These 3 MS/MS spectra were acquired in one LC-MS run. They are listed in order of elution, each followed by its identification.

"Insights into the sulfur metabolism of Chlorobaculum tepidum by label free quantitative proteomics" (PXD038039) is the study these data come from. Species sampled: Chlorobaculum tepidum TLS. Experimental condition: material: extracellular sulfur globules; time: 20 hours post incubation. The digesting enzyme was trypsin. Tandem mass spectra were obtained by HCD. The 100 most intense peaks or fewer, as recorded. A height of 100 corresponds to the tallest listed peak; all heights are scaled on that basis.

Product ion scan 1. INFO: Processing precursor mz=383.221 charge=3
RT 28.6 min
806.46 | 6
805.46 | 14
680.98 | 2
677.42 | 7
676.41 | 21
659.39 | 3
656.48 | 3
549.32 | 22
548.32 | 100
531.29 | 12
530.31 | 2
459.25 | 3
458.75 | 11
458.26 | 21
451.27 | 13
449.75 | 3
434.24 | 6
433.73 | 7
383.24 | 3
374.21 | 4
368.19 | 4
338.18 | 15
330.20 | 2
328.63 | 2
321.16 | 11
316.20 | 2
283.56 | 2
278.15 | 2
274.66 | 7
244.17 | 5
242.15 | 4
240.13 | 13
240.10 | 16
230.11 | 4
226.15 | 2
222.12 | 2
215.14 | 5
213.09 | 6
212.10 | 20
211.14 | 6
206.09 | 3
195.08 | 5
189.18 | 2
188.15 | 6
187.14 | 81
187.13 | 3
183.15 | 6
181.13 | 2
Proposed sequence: TLQEKPLYR
Certainty: confident, 99%
Lower-ranked matches: none
Intensity explained: 76%
Peak identities:
y4: 548.32
a2: 187.14
y4+i: 549.32
y7-H2O(2+): 458.26
y5: 676.41
y2: 338.18
y6: 805.46
y3: 451.27
y4-NH3: 531.29
y7-H2O(2+)+i: 458.75
y2-NH3: 321.16
y4(2+): 274.66
y5+i: 677.42
a2+i: 188.15
int. PL-CO: 183.15
int. PL: 211.14
y6+i: 806.46
b2: 215.14
int. PLY: 374.21
int. LQ: 242.15
y5-NH3: 659.39
y4-H2O: 530.31
int. KP: 226.15
y5-NH3(2+): 330.20

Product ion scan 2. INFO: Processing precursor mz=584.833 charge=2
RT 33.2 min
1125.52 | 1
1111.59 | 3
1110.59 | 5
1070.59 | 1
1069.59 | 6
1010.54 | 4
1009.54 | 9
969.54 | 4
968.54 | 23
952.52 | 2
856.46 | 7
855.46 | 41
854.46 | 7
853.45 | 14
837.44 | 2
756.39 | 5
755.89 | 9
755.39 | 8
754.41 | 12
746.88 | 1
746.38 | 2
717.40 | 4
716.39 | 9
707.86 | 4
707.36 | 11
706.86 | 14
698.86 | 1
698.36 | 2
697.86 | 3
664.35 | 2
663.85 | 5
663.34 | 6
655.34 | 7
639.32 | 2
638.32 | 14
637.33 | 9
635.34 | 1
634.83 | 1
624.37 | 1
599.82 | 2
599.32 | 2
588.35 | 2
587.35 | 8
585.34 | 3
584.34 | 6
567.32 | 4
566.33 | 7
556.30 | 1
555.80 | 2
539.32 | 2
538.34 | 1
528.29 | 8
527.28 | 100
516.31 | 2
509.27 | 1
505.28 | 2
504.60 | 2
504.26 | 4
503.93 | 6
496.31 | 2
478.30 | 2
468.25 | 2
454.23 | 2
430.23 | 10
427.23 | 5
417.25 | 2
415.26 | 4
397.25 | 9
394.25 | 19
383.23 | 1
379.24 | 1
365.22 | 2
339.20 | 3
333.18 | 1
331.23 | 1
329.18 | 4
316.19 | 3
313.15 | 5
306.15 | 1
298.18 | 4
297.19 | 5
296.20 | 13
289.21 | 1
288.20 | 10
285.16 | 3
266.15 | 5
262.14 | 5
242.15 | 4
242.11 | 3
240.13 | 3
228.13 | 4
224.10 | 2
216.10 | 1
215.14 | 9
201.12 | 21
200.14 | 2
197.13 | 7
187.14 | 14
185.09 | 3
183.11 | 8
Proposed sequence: VTITVQPPAKD
Certainty: confident, 99%
Lower-ranked matches: none
Intensity explained: 61%
Peak identities:
y5: 527.28
y8: 855.46
y9: 968.54
b2: 201.12
int. PPAK: 394.25
int. TI-CO: 187.14
y6-NH3: 638.32
b3-H2O: 296.20
y7: 754.41
y4: 430.23
int. TI: 215.14
y6-H2O: 637.33
b4-H2O: 397.25
b2-H2O: 183.11
y5+i: 528.29
int. TI-H2O: 197.13
y8+i: 856.46
y6: 655.34
y10: 1069.59
int. PAK: 297.19
int. PPA: 266.15
y2: 262.14
int. TIT-H2O: 298.18
int. VQ: 228.13
b4: 415.26
int. TVQ: 329.18
y9+i: 969.54
int. TIT: 316.19
b5-H2O: 496.31
y6-NH3+i: 639.32
int. AK: 200.14
y8-H2O: 837.44
y3: 333.18
y10+i: 1070.59
b6-H2O: 624.37
y5-H2O: 509.27

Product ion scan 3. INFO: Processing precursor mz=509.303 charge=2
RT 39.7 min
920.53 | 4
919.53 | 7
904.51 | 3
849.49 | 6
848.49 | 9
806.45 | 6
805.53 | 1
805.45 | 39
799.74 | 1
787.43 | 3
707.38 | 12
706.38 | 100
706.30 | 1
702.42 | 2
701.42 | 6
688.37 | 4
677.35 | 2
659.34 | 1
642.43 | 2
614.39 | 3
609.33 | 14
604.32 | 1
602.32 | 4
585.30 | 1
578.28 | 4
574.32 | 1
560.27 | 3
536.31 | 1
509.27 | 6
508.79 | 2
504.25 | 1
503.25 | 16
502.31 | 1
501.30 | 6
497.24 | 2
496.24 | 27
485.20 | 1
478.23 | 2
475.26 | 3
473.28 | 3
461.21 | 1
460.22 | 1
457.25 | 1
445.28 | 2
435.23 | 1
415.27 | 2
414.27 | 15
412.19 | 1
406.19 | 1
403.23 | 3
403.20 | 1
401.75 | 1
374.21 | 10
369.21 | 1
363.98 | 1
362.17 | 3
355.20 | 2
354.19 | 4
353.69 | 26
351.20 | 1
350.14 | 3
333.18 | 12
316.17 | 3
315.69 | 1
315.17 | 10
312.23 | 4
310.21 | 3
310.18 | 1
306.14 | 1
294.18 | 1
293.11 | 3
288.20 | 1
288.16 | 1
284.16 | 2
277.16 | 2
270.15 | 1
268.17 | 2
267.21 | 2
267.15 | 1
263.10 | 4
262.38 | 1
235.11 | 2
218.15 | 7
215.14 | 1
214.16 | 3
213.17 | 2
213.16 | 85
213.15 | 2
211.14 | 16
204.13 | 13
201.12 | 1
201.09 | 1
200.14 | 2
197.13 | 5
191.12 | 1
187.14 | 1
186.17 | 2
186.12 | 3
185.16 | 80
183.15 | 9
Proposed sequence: LVVPLYEGK
Certainty: confident, 99%
Lower-ranked matches: none
Intensity explained: 78%
Peak identities:
y6: 706.38
b2: 213.16
a2: 185.16
y7: 805.45
y4: 496.24
y6(2+): 353.69
int. PLYE: 503.25
int. PL: 211.14
y5: 609.33
y2: 204.13
y3: 333.18
y6+i: 707.38
y3-H2O: 315.17
int. PLY: 374.21
int. PL-CO: 183.15
y7+i: 806.45
int. VP: 197.13
y6-H2O: 688.37
b3: 312.23
y6(2+)+i: 354.19
y8: 904.51
int. YE: 293.11
int. PLYEG: 560.27
int. VPL: 310.21
y7(2+): 403.23
y2-H2O: 186.12
b2+i: 214.16
int. YEG: 350.14
int. VPLY: 473.28
y3-H2O+i: 316.17
y7-H2O: 787.43
a2+i: 186.17
y4-H2O: 478.23
y4+i: 497.24
int. LY: 277.16
int. PLYE+i: 504.25
int. LYE: 406.19